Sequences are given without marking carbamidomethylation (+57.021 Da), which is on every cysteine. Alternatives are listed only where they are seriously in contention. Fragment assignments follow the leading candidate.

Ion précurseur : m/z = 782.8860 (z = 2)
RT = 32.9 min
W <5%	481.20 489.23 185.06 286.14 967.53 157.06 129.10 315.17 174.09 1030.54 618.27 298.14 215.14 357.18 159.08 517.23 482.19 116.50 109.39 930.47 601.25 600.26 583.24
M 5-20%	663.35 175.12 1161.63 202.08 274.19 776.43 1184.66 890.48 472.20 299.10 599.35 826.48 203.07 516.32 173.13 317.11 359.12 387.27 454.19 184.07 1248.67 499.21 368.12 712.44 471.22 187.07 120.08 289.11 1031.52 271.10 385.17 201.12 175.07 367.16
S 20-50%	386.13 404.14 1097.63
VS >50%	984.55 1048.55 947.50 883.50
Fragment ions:
y1 175.12
y2 274.19
y3 387.27
y4 516.32
y5 663.35
y6 776.43
y7 890.48
y8 947.50
y9 1048.55
y10 1161.63
y11 1248.67
b2 203.07
b3 317.11
b4 404.14
b5 517.23
b6 618.27
y5-CH4SO 599.35
y6-CH4SO 712.44
y7-CH4SO 826.48
y8-CH4SO 883.50
y8-NH3 930.47
y9-CH4SO 984.55
y9-H2O 1030.54
y9-NH3 1031.52
y10-CH4SO 1097.63
y11-CH4SO 1184.66
b2-H2O 185.06
b3-H2O 299.10
b4-H2O 386.13
b5-H2O 499.21
b6-H2O 600.26
b6-NH3 601.25
a2 175.07
a3 289.11
a5 489.23
int. TG 159.08
int. SL-CO 173.13
int. SN-CO 174.09
int. SN-H2O 184.07
int. SL 201.12
int. SN 202.08
int. LT 215.14
int. NSL 315.17
Best candidate: DSNSLTGNIM[+15.9949]EIVR, confident
Modifications: oxidation on M10; Share of listed intensity explained: 86%; Bonds covered: 12 of 13; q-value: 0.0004; Order not shown by the fragments: D1-S2

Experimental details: Sample source (organism): Ursus arctos arctos. Sample conditions: material: blood plasma (EDTA); extract: 50K MWCO filter permeate. The proteins had been digested by trypsin. Instrument: Q Exactive HF, HCD.